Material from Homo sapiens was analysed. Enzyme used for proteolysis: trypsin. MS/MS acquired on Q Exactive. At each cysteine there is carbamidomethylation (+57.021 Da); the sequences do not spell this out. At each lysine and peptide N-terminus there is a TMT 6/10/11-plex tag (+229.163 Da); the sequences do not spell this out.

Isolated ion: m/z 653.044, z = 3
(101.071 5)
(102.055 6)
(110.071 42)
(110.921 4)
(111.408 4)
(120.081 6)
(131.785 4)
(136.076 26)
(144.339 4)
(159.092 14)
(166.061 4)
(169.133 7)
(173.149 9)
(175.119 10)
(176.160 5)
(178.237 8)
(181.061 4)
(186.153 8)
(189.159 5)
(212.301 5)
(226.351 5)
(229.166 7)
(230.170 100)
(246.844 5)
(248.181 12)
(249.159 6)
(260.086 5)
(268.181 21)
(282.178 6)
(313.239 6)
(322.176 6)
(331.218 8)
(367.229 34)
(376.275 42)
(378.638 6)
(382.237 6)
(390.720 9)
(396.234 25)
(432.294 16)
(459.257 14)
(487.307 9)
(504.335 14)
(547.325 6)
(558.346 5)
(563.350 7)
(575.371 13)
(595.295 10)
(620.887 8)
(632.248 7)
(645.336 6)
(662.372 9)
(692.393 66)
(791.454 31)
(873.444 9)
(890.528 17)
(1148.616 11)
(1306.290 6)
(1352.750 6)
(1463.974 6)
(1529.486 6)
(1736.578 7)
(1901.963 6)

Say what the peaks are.
mz,ion
101.07,Imm-Q
102.06,Imm-E
110.07,Imm-H
136.08,Imm-Y
230.17,cleaved tag
282.18,b3^2+
367.23,b1
376.28,y1
396.23,b5^2+
487.31,y2-NH3
504.34,y2
558.35,y3-NH3
563.35,b3
575.37,y3
692.39,b4
791.45,b5
890.53,b6

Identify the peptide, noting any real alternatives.
HPVEVVYLSEAQK 98%

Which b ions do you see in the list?
b1, b3, b4, b5 and b6.

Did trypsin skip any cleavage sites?
No site was missed.

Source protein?
Putative pre-mRNA-splicing factor ATP-dependent RNA helicase DHX32 (DHX32, Q7L7V1), residues 241 to 253.

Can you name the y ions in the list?
y1, y2 and y3.